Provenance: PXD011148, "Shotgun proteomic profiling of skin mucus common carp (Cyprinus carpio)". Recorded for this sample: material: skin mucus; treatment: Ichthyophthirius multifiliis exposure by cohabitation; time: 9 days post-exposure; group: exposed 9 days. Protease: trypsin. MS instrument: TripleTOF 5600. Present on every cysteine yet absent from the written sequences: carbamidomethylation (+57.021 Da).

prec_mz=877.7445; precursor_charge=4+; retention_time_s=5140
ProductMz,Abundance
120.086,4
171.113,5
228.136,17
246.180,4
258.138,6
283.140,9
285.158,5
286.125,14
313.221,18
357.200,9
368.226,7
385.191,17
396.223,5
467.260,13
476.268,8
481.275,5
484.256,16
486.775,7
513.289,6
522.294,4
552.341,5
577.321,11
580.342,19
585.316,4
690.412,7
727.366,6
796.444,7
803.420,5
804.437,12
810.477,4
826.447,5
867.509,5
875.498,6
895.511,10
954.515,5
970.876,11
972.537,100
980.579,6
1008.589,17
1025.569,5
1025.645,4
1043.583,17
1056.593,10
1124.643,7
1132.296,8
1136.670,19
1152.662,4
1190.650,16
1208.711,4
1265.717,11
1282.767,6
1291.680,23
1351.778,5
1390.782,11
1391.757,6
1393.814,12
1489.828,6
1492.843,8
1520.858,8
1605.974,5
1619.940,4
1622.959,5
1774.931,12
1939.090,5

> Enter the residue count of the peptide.
The peptide is 35 residues long.

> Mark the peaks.
246.180 is y2 | 476.268 is y4 | 577.321 is y5 | 690.412 is y6 | 804.437 is y7 | 875.498 is y8 | 972.537 is y9 | 486.775 is y9++ | 1043.583 is y10 | 522.294 is y10++ | 1190.650 is y11 | 1291.680 is y12 | 1390.782 is y13 | 1489.828 is y14 | 1774.931 is y17 | 970.876 is y28+++ | 1056.593 is y31+++ | 1132.296 is y34+++ | 171.113 is b2 | 228.136 is b3 | 1492.843 is b16 | 867.509 is b18++ | 954.515 is y9-H2O | 1025.569 is y10-H2O | 513.289 is y10-H2O++ | 481.275 is b6-H2O | 580.342 is b7-H2O | 283.140 is internal PAN | 285.158 is internal GGIG | 286.125 is internal PGM | 385.191 is internal PGMV | 396.223 is internal PANL | 484.256 is internal PGMVV

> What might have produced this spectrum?
IGGIGTVPVGRVETGVLKPGMVVTFAPANLTTEVK
Assignment confidence: confident

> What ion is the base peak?
At m/z 972.537: y9, corresponding to the last 9 residues (PANLTTEVK), charge 1+.